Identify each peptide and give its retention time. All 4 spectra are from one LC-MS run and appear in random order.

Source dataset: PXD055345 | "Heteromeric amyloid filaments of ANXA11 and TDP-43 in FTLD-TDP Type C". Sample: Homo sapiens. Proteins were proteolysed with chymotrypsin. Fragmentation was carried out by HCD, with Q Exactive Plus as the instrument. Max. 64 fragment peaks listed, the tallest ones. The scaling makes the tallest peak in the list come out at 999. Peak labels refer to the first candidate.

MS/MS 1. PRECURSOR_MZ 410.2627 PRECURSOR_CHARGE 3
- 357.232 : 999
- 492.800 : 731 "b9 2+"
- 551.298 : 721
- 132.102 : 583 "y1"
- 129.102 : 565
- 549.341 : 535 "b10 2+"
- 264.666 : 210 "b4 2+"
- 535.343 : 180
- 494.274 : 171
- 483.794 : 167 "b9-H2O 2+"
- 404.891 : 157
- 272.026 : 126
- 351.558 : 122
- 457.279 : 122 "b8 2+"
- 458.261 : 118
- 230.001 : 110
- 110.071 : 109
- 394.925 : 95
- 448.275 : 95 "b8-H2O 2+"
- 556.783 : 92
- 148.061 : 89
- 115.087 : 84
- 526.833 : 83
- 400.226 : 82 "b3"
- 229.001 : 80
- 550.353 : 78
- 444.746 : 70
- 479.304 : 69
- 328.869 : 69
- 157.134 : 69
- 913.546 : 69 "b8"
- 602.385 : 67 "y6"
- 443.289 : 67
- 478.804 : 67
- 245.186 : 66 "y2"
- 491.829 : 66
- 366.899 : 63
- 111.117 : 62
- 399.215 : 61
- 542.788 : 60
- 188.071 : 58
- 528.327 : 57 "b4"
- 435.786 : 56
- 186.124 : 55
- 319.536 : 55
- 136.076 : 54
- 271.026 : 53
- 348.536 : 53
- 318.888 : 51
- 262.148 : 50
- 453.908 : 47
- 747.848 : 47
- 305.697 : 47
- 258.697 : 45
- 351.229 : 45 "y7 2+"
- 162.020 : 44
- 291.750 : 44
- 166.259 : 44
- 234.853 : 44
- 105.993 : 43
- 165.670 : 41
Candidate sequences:
1) DRKKVSKAAIL | 99%
tR = 21.4 min

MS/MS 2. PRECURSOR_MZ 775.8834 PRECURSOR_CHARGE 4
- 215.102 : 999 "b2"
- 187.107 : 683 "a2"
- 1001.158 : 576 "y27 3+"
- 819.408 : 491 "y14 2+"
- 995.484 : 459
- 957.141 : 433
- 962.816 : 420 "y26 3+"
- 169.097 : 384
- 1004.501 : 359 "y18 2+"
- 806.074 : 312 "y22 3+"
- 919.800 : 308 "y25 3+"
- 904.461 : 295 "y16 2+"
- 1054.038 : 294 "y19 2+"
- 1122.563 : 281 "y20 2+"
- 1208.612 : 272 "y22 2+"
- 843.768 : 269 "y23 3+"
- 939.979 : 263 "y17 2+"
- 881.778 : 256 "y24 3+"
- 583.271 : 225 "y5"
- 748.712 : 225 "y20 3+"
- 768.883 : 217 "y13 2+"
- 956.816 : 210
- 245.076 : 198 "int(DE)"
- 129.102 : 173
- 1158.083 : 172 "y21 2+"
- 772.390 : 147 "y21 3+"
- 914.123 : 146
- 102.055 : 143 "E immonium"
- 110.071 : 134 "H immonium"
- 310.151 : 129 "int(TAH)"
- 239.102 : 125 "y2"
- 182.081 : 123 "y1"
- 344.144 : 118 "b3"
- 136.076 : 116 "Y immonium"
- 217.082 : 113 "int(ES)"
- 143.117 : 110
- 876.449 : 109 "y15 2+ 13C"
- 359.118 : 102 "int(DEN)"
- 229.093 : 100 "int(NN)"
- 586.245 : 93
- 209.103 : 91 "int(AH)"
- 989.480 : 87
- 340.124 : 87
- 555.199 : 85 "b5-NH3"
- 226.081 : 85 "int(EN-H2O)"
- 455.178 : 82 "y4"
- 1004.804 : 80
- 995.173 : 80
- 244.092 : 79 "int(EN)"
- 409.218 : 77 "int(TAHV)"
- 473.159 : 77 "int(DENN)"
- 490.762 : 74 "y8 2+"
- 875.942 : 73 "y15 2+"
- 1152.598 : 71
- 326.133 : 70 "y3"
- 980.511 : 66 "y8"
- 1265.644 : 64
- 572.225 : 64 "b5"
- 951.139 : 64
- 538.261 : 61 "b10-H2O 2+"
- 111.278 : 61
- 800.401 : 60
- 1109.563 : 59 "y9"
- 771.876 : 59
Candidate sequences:
1) VDENNLTAHVEAGITGQELERQLKESGY | 99%
tR = 92.1 min

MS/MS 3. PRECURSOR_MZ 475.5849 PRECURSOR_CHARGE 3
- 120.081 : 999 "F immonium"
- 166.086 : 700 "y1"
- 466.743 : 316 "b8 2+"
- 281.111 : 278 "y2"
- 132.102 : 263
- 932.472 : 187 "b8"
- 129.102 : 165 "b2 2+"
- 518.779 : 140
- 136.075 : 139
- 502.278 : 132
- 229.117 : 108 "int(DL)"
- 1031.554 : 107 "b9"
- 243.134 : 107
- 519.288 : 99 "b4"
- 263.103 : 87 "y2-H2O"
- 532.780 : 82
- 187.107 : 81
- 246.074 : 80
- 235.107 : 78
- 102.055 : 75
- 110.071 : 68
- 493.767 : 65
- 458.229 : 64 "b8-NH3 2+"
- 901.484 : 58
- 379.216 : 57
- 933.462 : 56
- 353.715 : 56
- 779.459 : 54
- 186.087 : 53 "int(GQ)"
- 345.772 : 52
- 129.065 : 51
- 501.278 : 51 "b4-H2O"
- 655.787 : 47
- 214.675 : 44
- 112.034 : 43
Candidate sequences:
1) KKFDLGQDVIDF | 99%
tR = 91.8 min

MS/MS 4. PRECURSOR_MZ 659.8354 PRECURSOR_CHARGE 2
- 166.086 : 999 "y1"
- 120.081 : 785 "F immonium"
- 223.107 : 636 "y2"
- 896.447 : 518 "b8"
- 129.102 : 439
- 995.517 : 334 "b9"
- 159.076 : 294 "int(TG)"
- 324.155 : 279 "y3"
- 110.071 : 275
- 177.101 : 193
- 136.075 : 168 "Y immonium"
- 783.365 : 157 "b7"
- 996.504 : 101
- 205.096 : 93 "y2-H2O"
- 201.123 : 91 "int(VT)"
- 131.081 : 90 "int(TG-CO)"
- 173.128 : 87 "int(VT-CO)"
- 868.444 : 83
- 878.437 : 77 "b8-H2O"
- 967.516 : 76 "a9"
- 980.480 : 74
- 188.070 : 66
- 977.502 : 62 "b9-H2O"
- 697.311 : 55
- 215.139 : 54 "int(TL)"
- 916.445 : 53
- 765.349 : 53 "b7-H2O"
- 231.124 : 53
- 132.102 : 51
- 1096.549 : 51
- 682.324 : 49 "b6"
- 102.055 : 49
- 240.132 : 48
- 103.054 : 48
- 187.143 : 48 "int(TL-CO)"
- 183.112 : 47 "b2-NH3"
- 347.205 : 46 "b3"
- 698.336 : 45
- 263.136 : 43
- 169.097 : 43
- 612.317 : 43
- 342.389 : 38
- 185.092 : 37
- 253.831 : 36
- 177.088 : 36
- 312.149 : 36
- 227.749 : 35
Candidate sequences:
1) KAFYGDTLVTGF | 99%
tR = 92.5 min